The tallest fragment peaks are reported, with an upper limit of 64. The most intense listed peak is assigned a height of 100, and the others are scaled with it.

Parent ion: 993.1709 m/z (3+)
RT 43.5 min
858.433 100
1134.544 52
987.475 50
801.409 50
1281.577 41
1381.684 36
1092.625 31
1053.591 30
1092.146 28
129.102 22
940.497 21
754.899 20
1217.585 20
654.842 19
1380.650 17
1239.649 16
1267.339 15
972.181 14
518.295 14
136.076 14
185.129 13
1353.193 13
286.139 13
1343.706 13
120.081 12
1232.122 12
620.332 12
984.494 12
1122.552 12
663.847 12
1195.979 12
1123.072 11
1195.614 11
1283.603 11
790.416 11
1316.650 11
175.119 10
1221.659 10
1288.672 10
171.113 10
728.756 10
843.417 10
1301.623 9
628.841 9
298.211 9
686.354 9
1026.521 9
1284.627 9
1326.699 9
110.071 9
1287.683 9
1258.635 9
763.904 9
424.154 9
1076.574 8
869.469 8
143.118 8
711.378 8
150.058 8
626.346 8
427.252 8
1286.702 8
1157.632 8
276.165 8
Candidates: {"ALIEQADKALGESLSAVM(ox)FEGPGEELTR": "99%"}
Elemental formula: C128H209N33O46S
Mass error: +5.3 ppm
Bonds covered: 19 of 27
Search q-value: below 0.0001
Taxon: Akkermansia muciniphila
Fragment ions: {"immonium F": 120.081, "int. LG-CO": 143.118, "int. LG": 171.113, "y1+": 175.119, "b2+": 185.129, "y2+": 276.165, "b3+": 298.211, "int. M(ox)FE": 424.154, "b4+": 427.252, "y4+": 518.295, "b12++": 620.332, "b6+": 626.346, "b13-H2O++": 654.842, "b13++": 663.847, "y6-H2O+": 686.354, "b14-H2O++": 711.378, "b15-H2O++": 754.899, "b15++": 763.904, "b16-H2O++": 790.416, "y7+": 801.409, "y8+": 858.433, "b8+": 869.469, "b9+": 940.497, "y9+": 987.475, "b10+": 1053.591, "y10+": 1134.544, "y11-CH4SO+": 1217.585, "b12-H2O+": 1221.659, "b12+": 1239.649, "y11+": 1281.577, "y12-CH4SO+": 1316.650, "b13+": 1326.699, "y12+": 1380.650}

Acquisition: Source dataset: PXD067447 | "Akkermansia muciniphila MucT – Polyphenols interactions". Sampled organism(s): Akkermansia muciniphila ATCC BAA-835. The sample: strain: MucT (ATCC BAA-835); material: cells; medium: basal medium; treatment: vehicle control; time: 12 h. Enzymatic digestion was performed using trypsin. Acquisition details: instrument Orbitrap Exploris 480, fragmentation HCD.